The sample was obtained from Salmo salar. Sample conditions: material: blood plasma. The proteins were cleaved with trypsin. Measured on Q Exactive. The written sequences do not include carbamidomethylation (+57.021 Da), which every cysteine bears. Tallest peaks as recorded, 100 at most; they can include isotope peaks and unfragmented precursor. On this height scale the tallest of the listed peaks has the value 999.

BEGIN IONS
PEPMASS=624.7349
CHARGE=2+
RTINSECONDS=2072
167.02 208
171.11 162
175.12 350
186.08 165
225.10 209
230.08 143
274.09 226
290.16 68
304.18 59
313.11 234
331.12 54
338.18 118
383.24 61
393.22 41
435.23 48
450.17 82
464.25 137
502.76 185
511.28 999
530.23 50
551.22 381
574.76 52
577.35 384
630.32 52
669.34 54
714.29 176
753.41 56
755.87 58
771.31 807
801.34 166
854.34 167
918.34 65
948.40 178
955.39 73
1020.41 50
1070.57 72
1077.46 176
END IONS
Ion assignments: 175.12 -> y1+ +R | 450.17 -> y3+ +CD | 551.22 -> y4+ +T | 714.29 -> y5+ +Y | 771.31 -> y6+ +G | 918.34 -> y7+ +M[Oxidation] | 230.08 -> b2+ +DN | 331.12 -> b3+ +T | 854.34 -> y7-CH4SO+ | 955.39 -> y8-CH4SO+ | 313.11 -> b3-H2O+
Best match: DNTM[Oxidation]GYTCDR (99%)
Modifications: oxidation on M4; Elemental formula: C47H73N15O21S2; Explained intensity: 39%; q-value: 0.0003; Precursor neutral mass: 1247.455 Da; Stretches of unproven order: D1-N2, C8-D9